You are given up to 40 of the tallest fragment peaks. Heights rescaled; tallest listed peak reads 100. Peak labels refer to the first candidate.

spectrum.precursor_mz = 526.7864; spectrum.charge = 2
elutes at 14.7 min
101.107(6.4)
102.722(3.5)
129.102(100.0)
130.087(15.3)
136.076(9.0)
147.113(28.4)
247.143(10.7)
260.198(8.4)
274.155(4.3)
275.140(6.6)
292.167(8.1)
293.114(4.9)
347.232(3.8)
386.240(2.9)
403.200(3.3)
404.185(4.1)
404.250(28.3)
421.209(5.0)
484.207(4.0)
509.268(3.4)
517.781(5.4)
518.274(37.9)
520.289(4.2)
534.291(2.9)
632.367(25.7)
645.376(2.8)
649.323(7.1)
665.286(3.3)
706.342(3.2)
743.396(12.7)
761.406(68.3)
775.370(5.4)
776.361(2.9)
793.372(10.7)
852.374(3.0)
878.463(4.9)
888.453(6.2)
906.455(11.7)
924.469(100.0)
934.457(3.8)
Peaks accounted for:
y1: 147.113
y2: 260.198
y3: 347.232
y4: 404.250
y6: 632.367
y7: 761.406
y8: 924.469
b2: 292.167
b3: 421.209
b4: 534.291
b5: 649.323
b6: 706.342
b7: 793.372
b8: 906.455
y1-H2O: 129.102
y1-NH3: 130.087
y4-H2O: 386.240
y7-H2O: 743.396
b2-H2O: 274.155
b2-NH3: 275.140
b3-H2O: 403.200
b3-NH3: 404.185
b7-H2O: 775.370
b7-NH3: 776.361
b8-H2O: 888.453
a1: 101.107
a8: 878.463
parent-H2O++: 517.781
parent-NH3++: 518.274
YE internal: 293.114
immonium Y: 136.076
Proposed sequence: KYEIDGSLK (99%)
Modified residues: none | Molecular formula: C47H77N11O16 | Theoretical neutral mass: 1051.5550 Da | Error: +3.1 ppm | Explained intensity: 93% | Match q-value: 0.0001 | Protein: Phosphoribosylamine--glycine ligase (purD, Q6M079) | Position in protein: 114-122 | Taxon: Methanococcus maripaludis

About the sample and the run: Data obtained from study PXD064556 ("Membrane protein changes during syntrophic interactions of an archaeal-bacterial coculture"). Species in the dataset: Nitratidesulfovibrio vulgaris str. Hildenborough and Methanococcus maripaludis S2. Experimental condition: treatment: monoculture; material: whole cells; medium: CCMA medium, anaerobic, 37 °C; time: stationary phase. Enzyme used for proteolysis: trypsin. Peptides were fragmented with HCD and the spectra were recorded on Orbitrap Exploris 480.